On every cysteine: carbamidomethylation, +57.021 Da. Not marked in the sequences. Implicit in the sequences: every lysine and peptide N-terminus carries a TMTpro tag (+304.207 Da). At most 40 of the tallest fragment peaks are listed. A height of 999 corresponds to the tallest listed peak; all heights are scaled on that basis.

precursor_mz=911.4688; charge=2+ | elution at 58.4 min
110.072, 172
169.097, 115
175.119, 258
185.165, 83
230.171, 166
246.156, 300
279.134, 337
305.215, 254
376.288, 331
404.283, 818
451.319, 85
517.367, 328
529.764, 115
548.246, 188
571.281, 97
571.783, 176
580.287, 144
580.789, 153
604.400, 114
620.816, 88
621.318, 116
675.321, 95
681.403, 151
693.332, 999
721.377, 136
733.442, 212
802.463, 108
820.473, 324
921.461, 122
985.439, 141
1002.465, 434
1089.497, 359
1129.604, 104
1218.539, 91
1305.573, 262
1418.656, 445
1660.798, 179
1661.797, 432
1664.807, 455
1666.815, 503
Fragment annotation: 175.12: y1 +R; 246.16: y2 +A; 693.33: y5 +QW[Trp->Kynurenin]E; 1002.47: y8 +PPD; 1089.50: y9 +S; 1218.54: y10 +E; 1305.57: y11 +S; 1418.66: y12 +I; 404.28: b1 +V; 517.37: b2 +I; 604.40: b3 +S; 733.44: b4 +E; 820.47: b5 +S; 1129.60: b8 +PPD; 548.25: y4-NH3; 675.32: y5-H2O; 985.44: y8-NH3; 802.46: b5-H2O; 376.29: a1; 305.22: cleaved tag
Leading candidate: VISESPPDQW[Trp->Kynurenin]EAR
Assignment confidence: good
Molecular formula: C73[13C]7H125N19[15N]2O27; Precursor mass error: +0.1 ppm; Matched intensity: 62%; Measured neutral mass: 1820.923 Da; Stretches of unproven order: P6-D8, Q9-E11

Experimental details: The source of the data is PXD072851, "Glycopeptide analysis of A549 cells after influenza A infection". Enzyme used for proteolysis: trypsin. Fragmentation used: HCD.